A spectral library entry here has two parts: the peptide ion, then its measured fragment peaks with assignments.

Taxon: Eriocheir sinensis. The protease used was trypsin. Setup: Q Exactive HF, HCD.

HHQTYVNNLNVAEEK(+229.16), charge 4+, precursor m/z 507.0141
376.2757 = 1000 (y1) / 634.3604 = 928 (y3) / 230.1702 = 912 (cleaved tag) / 136.0758 = 758 (immonium Y) / 497.7281 = 754 (b8²⁺) / 505.3187 = 687 (y2) /
248.1807 = 611 / 474.7812 = 569 / 705.3965 = 539 (y4) / 440.7072 = 481 (b7²⁺) / 110.0715 = 473 (immonium H) / 175.1189 = 370 /
275.1252 = 368 (b2) / 102.0554 = 366 (immonium E) / 367.2285 = 352 / 766.3630 = 335 (b6) / 495.2868 = 326 / 229.0927 = 317 (int NN) /
643.3701 = 299 / 880.4045 = 273 (b7) / 667.2955 = 243 (b5) / 504.2312 = 232 (b4) / 489.2156 = 228 (b8-NH3²⁺) / 248.1473 = 217 /
101.0712 = 215 (immonium Q) / 529.3346 = 213 / 334.1508 = 212 (b5²⁺) / 444.3015 = 203 / 255.1449 = 201 / 856.5023 = 199 /
593.8628 = 197 / 493.8230 = 192 / 742.4649 = 188 / 554.7709 = 188 (b9²⁺ M+1) / 616.3484 = 187 (y3-H2O) / 192.6315 = 184 /
554.2693 = 182 (b9²⁺) / 994.4444 = 179 (b8) / 498.2787 = 172 / 589.0141 = 166 / 804.4621 = 165 (y5) / 385.1727 = 159 (b3-H2O) /
858.5120 = 159 / 176.0196 = 155 / 576.6330 = 154 / 685.3984 = 149 / 258.0981 = 148 / 487.3090 = 146 (y2-H2O) /
244.1569 = 142 (y2-H2O²⁺) / 212.0664 = 142 / 201.0869 = 141 (int AE) / 246.0248 = 140 / 120.0810 = 139 / 602.7803 = 138 (b10-NH3²⁺) /
173.0923 = 132 (int AE-CO) / 264.0359 = 131 / 290.6925 = 131 / 325.1478 = 131 (b5-H2O²⁺) / 512.3024 = 129 / 214.1187 = 122 (int VN) /
329.2380 = 118 / 289.1615 = 79 / 485.3069 = 77 / 228.1342 = 77 (int NL) / 282.1790 = 75 / 304.6888 = 74 /
725.4771 = 74 / 486.2215 = 74 (b4-H2O) / 186.1239 = 72 (int VN-CO) / 515.3446 = 72 / 489.3074 = 69 / 399.2109 = 69 /
234.1502 = 68 / 383.6853 = 66 (b6²⁺) / 459.3119 = 66 / 501.2798 = 64 / 173.1498 = 64 / 504.6924 = 63 /
614.4081 = 63 / 369.6870 = 63 / 649.2825 = 63 (b5-H2O) / 104.0530 = 62 / 174.0549 = 62 / 296.0619 = 61 /
583.3484 = 59 / 375.2075 = 59 / 475.2192 = 59 / 503.6498 = 58 / 611.2922 = 58 (b10²⁺) / 230.1596 = 53 /
628.3701 = 53 / 342.1774 = 53 (int NNL) / 885.9844 = 52 / 158.0924 = 51 / 241.0821 = 51 / 629.3146 = 51 /
637.3788 = 51 / 546.3342 = 50 / 579.8649 = 50 / 272.1718 = 49
Reliability: 0.99

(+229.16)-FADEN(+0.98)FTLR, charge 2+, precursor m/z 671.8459
230.1701 = 1000 (cleaved tag) / 536.3191 = 891 (y4) / 175.1189 = 862 (y1) / 807.3716 = 857 (b5) / 563.3026 = 481 (b3) / 780.3882 = 404 (y6) /
120.0809 = 390 (immonium F) / 1188.5674 = 361 / 1187.5695 = 327 / 1186.5598 = 311 / 1185.5583 = 287 / 377.2383 = 245 (b1) /
954.4409 = 223 (b6) / 248.1807 = 216 / 1055.4868 = 193 (b7) / 966.4517 = 191 (y8) / 110.0715 = 186 / 271.1763 = 170 (y2-NH3) /
349.2438 = 154 (a1) / 376.2754 = 154 / 692.3462 = 132 (b4) / 158.0924 = 132 (y1-NH3) / 1113.5192 = 128 / 331.2173 = 121 /
649.8335 = 112 / 1037.4767 = 105 (b7-H2O) / 651.3426 = 103 (y5) / 156.1133 = 95 / 187.1441 = 94 (int TL-CO) / 136.0758 = 94 /
112.0872 = 93 (immonium R-NH3) / 448.2755 = 93 (b2) / 288.2025 = 90 (y2) / 662.8401 = 81 (precursor-H2O²⁺) / 447.3134 = 80 / 188.1594 = 76 /
1184.5536 = 73 / 1168.5442 = 72 / 173.1496 = 72 / 539.2772 = 71 / 102.0553 = 70 (immonium E) / 186.1528 = 68 /
159.0915 = 67 / 116.0707 = 65 / 895.4144 = 64 (y7) / 176.1597 = 61 / 101.0713 = 61 / 1170.5454 = 59 /
107.9670 = 56 / 1167.5272 = 55 / 215.1390 = 54 (int TL) / 1011.4662 = 54 / 926.4473 = 54 (a6) / 372.2232 = 54 (y3-NH3) /
492.2942 = 49 / 115.0867 = 49 / 677.1990 = 47 / 329.2382 = 47 / 229.1669 = 46 / 657.4066 = 44 /
921.5433 = 41 / 133.0429 = 41 / 735.3947 = 32 / 790.2817 = 28 / 231.1131 = 28 / 528.2464 = 26 /
511.2816 = 25 / 489.3604 = 25 / 655.3631 = 24 / 442.3244 = 24 / 518.3083 = 24 (y4-H2O) / 760.3641 = 23 /
157.1081 = 23 (y1-H2O) / 245.0764 = 22 (int DE) / 420.2808 = 22 (a2) / 562.2955 = 22 / 287.1914 = 21 / 806.3694 = 21 /
175.1562 = 21 / 399.2355 = 21 / 650.6756 = 20 / 444.3016 = 20 / 633.3325 = 20 (y5-H2O) / 197.1286 = 20 (int TL-H2O) /
519.7433 = 20 / 175.1269 = 20 / 815.4484 = 20 / 354.1886 = 19 / 389.2513 = 19 (y3) / 141.1022 = 19 /
665.3490 = 19 / 920.5491 = 18 / 346.1398 = 18 / 344.1967 = 18 / 807.2931 = 18 / 807.4481 = 18 /
624.8397 = 18 / 612.3888 = 18 / 303.2223 = 17 / 201.0864 = 17
Reliability: 0.99